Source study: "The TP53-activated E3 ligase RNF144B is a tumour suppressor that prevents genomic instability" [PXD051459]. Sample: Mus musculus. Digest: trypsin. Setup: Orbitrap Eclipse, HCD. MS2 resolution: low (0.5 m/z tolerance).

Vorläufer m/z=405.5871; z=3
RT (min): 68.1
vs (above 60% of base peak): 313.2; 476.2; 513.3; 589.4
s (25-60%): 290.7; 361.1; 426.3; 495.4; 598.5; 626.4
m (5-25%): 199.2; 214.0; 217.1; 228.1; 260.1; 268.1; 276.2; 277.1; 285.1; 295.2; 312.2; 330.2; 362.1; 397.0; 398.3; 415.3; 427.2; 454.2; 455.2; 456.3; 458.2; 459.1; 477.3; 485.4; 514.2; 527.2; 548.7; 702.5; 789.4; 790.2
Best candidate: RGVLSLIDTLK
Conf.: 0.99
Modifications: none | Elemental formula: C54H99N15O16 | Theoretical neutral mass: 1213.7394 Da | Error: +0.0 ppm | Share of listed intensity explained: 64% | Backbone bonds with an ion: 7 of 10 | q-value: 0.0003 | Taxon: Mus musculus | Measured neutral mass: 1213.739 Da
Explained peaks: y2 at 260.1, a3 at 285.1, y5++ or b3-H2O at 295.2, b3 at 313.2, y3 at 361.1, y3 isotope at 362.1, b4 at 426.3, b4 isotope at 427.2, y4-H2O at 458.2, y4 at 476.2, y4 isotope at 477.3, b5 at 513.3, b5 isotope at 514.2, y5 at 589.4, b6 at 626.4, y6 at 702.5, y7 at 789.4